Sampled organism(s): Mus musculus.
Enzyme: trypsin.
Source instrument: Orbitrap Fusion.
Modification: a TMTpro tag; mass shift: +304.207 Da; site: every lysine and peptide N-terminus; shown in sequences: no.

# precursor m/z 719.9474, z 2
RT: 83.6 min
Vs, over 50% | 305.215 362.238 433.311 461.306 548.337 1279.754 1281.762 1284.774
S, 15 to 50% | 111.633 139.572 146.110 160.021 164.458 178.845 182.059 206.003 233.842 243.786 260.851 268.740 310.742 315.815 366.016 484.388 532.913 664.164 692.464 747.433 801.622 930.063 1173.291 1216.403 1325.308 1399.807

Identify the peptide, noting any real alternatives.
GVSAQQKL
Conf.: high, 98%

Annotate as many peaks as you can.
692.464 (y3), 362.238 (b1), 461.306 (b2), 548.337 (b3), 747.433 (b5), 433.311 (a2), 305.215 (cleaved tag)

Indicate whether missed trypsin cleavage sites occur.
Yes, 1; the enzyme did not cut after K7.